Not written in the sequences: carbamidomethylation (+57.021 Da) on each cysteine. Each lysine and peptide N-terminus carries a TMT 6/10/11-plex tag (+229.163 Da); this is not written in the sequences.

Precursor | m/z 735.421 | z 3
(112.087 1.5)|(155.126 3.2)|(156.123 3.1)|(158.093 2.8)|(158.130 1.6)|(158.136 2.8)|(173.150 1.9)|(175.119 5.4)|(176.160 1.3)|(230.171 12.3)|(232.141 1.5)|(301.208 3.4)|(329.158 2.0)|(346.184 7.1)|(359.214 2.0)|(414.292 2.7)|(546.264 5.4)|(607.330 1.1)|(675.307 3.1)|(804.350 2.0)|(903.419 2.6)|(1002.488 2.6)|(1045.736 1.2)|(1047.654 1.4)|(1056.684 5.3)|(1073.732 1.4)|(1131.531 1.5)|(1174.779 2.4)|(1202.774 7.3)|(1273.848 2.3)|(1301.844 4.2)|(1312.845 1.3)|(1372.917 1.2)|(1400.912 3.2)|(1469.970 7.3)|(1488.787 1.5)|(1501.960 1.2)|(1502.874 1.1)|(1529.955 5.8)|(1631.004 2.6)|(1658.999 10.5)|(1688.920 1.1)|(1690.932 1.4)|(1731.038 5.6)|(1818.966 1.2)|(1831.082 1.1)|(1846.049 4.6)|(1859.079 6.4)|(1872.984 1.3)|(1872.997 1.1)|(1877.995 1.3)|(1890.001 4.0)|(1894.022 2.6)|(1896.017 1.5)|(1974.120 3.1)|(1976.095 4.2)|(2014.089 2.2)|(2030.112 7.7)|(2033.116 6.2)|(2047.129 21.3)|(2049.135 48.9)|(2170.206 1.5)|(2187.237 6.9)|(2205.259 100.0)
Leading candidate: EKKEVVEEAENGR
Conf.: 0.99
Modifications: only the fixed ones
Molecular formula: C86[13C]12H165N22[15N]3O31
Calculated monoisotopic mass: 2203.2417 Da
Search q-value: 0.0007
Observed mass: 2203.241 Da
Peak labels: 112.087 -> immonium R-NH3 | 158.093 -> y(1)-NH3 | 175.119 -> y(1) | 230.171 -> whole tag | 232.141 -> y(2) | 329.158 -> y(3)-NH3 | 346.184 -> y(3) | 359.214 -> b(1) | 546.264 -> y(5) | 675.307 -> y(6) | 804.350 -> y(7) | 903.419 -> y(8) | 1002.488 -> y(9) | 1045.736 -> a(3) | 1073.732 -> b(3) | 1131.531 -> y(10) | 1174.779 -> a(4) | 1202.774 -> b(4) | 1273.848 -> a(5) | 1301.844 -> b(5) | 1372.917 -> a(6) | 1400.912 -> b(6) | 1488.787 -> y(11) | 1501.960 -> a(7) | 1529.955 -> b(7) | 1631.004 -> a(8) | 1658.999 -> b(8) | 1831.082 -> a(10) | 1846.049 -> y(12) | 1859.079 -> b(10)

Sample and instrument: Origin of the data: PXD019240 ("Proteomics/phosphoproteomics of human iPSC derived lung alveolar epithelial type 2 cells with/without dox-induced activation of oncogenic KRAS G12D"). Taxonomy: Homo sapiens. The protein sample was treated with trypsin for digestion. The data come from Q Exactive HF-X. The software merged each recognised isotope cluster into one peak at charge 1.